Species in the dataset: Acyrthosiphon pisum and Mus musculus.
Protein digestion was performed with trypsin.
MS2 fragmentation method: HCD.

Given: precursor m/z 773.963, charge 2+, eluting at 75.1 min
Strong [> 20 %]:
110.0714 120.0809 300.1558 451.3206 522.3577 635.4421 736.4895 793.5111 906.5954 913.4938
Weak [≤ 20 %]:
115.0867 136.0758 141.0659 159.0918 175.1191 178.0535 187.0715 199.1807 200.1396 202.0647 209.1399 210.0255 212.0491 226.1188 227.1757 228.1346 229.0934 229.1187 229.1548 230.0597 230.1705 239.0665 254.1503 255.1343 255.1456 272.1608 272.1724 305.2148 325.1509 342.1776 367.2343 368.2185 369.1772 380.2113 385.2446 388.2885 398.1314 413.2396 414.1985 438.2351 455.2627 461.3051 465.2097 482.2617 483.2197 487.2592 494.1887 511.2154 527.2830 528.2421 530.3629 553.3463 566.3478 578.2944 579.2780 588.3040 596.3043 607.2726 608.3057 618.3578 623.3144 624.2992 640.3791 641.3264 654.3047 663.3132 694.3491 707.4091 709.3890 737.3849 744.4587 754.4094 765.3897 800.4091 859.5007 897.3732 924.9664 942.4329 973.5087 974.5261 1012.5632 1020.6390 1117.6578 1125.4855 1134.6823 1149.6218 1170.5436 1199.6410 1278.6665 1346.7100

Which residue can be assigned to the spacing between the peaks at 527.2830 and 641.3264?
The separation is 114.0434, consistent with asparagine (N) at residue mass 114.0429.

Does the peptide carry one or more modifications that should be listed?
Affirmative: a TMTpro tag on K12.

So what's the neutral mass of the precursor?
1545.911 Da, the result of (m/z minus 1.00728) times 2.

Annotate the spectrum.
187.0715 = b2 | 199.1807 = internal LI-CO | 200.1396 = internal IN-CO | 227.1757 = internal LI | 228.1346 = internal IN | 229.0934 = internal NN | 229.1187 = internal DL | 272.1608 = a3 | 300.1558 = b3 | 305.2148 = cleaved tag | 342.1776 = internal INN | 385.2446 = a4 | 413.2396 = b4 | 451.3206 = y1 | 455.2627 = internal LINN | 522.3577 = y2 | 527.2830 = b5 | 623.3144 = b6-H2O | 624.2992 = b6-NH3 | 635.4421 = y3 | 641.3264 = b6 | 736.4895 = y4 | 737.3849 = b7-NH3 | 754.4094 = b7 | 793.5111 = y5 | 906.5954 = y6 | 1020.6390 = y7 | 1117.6578 = y8-NH3 | 1134.6823 = y8

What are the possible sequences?
ADLINNLGTIAK[+304.2071]
Certainty: almost certain, 99%

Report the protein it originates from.
Heat shock protein HSP 90-alpha (Hsp90aa1, P07901, Mus musculus), residues 101 to 112; the same sequence is also encoded elsewhere (other genes: 1).

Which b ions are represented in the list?
b2, b3, b4, b5, b6 and b7.